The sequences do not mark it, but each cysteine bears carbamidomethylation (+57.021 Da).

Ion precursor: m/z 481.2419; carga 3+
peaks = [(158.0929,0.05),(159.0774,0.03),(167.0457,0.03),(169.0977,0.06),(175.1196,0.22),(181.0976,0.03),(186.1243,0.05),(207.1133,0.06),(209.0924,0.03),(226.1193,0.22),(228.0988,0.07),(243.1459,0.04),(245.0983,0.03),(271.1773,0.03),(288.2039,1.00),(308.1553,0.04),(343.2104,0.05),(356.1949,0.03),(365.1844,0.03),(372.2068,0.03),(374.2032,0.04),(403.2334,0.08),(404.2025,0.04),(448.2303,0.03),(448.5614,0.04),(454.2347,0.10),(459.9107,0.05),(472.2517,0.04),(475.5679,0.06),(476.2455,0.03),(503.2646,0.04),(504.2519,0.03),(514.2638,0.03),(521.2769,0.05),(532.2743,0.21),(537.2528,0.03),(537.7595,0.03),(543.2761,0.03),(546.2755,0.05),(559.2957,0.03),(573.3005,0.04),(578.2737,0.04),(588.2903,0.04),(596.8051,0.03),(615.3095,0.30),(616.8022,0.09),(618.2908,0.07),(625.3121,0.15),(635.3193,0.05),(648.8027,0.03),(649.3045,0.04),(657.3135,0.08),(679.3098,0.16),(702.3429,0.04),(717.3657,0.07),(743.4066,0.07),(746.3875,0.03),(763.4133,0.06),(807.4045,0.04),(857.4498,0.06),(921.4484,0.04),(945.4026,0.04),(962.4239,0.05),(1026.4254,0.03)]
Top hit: KGTSFNKM[Oxidation]EDLR 99%
Modifications: oxidation on M8; Calculated mass: 1440.7031 Da; Error: +0.5 ppm; Matched intensity: 72%; Bonds covered: 11 of 11; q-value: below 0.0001
Peaks accounted for:
- y1-NH3, 158.0929
- int GT, 159.0774
- b2-NH3, 169.0977
- y1, 175.1196
- b2, 186.1243
- int NK, 243.1459
- y2-NH3, 271.1773
- y2, 288.2039
- b4-H2O, 356.1949
- y6-CH4SO²⁺, 372.2068
- b4, 374.2032
- y3, 403.2334
- y6²⁺, 404.2025
- precursor-CH4SO³⁺, 459.9107
- precursor-NH3³⁺, 475.5679
- b5-H2O, 503.2646
- b5-NH3, 504.2519
- y4-H2O, 514.2638
- b5, 521.2769
- y4, 532.2743
- int FNKM[Oxidation], 537.2528
- y9-CH4SO²⁺, 546.2755
- y9²⁺, 578.2737
- y5-CH4SO, 615.3095
- b6-NH3, 618.2908
- y11-CH4SO²⁺, 625.3121
- b6, 635.3193
- y11-NH3²⁺, 648.8027
- y11-NH3²⁺ isotope, 649.3045
- y11²⁺, 657.3135
- y5, 679.3098
- y6-CH4SO, 743.4066
- b7-NH3, 746.3875
- b7, 763.4133
- y6, 807.4045
- y7-CH4SO, 857.4498
- y7, 921.4484

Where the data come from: The biological material was derived from Bombyx mori. Conditions of this sample: material: whole animal; time: pupa, day 3 post-pupation; stage: pupa. Protease used: trypsin. The mass spectrometer used was Orbitrap Exploris 480, with HCD as the fragmentation method.